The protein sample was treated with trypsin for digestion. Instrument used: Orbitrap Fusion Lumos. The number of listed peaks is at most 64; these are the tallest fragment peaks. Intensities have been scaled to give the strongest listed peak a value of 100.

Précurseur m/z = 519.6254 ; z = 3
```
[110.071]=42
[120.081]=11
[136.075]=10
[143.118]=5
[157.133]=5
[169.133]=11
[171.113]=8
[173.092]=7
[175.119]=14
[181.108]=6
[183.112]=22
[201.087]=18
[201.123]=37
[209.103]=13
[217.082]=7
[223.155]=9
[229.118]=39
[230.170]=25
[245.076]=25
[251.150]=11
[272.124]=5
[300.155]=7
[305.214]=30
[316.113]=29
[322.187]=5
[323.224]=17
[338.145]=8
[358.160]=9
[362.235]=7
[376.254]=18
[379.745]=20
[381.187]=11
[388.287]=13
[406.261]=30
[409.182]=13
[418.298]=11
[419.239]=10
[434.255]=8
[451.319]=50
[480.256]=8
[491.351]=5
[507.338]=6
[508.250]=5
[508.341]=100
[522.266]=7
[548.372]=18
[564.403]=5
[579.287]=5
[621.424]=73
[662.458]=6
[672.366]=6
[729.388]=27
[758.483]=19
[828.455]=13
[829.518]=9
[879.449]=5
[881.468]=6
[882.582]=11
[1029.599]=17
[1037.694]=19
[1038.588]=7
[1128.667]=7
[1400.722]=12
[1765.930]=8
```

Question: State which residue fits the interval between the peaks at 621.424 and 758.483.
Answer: The separation is 137.059, consistent with histidine (H) at residue mass 137.059.

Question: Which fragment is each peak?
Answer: 110.07 (imm H), 143.12 (internal AV-CO), 171.11 (internal AV), 173.09 (internal EA-CO), 181.11 (internal AH-CO), 201.09 (internal EA), 201.12 (a2), 209.10 (internal AH), 217.08 (internal DE-CO), 223.16 (internal HL-CO), 229.12 (b2), 245.08 (internal DE), 251.15 (internal HL), 272.12 (internal AEA), 300.16 (internal EAV), 305.21 (intact tag), 316.11 (internal DEA), 322.19 (internal AHL), 338.15 (internal EAH), 358.16 (b3), 379.75 (y4^2+), 409.18 (internal AEAH), 451.32 (y1), 508.34 (y2), 621.42 (y3), 758.48 (y4), 829.52 (y5), 1029.60 (y7), 1128.67 (y8)

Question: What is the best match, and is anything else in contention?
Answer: LDEAVAEAHLGK[TMTpro] (prob. 99%)